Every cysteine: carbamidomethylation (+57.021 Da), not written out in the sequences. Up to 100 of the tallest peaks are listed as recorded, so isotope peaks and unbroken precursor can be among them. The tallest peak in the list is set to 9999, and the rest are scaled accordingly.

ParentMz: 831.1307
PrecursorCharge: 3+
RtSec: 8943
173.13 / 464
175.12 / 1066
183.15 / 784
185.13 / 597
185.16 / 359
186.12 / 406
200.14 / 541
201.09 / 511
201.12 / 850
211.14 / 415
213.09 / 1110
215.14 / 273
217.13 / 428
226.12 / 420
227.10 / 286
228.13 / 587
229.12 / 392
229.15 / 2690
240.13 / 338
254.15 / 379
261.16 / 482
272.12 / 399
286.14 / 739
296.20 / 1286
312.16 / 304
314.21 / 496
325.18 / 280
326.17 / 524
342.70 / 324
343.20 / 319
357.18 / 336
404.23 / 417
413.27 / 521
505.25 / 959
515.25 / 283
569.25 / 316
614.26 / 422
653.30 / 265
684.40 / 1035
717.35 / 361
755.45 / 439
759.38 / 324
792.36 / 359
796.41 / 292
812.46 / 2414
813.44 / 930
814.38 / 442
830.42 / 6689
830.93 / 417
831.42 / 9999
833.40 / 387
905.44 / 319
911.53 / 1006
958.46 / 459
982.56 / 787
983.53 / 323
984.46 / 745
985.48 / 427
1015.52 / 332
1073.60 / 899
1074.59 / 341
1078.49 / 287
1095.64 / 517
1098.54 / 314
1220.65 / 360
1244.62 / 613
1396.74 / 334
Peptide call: LSIVPAGAESASALELAVGAPVAELR 90%
Modifications: none | Molecular formula: C110H187N29O36 | Precursor mass error: +0.4 ppm | Explained intensity: 24% | Cleavages seen: 10 of 25 | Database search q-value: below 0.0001 | Organism: Cupriavidus metallidurans | Precursor neutral mass: 2490.370 Da | Residues the ladder does not order: L1-S2, P5-E15, P21-L25
Assigned peaks: y8 = 812.46, b3-H2O = 296.20, y1 = 175.12, y6 = 684.40, y9 = 911.53, b2 = 201.12, y10 = 982.56, internal AVG = 228.13, b4 = 413.27, y11 = 1095.64, b3 = 314.21, a2 = 173.13, y7 = 755.45, internal PAG = 226.12, b15 = 1396.74, y6++ = 342.70, internal ASAL = 343.20, internal VPAG = 325.18

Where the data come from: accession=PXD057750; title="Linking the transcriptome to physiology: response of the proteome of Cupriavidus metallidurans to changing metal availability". Sample source (organism): Cupriavidus metallidurans CH34. Sample details: medium: Tris-buffered mineral salt medium with sodium gluconate. Digestion protease: trypsin. Recorded with HCD fragmentation (instrument: Orbitrap Exploris 480).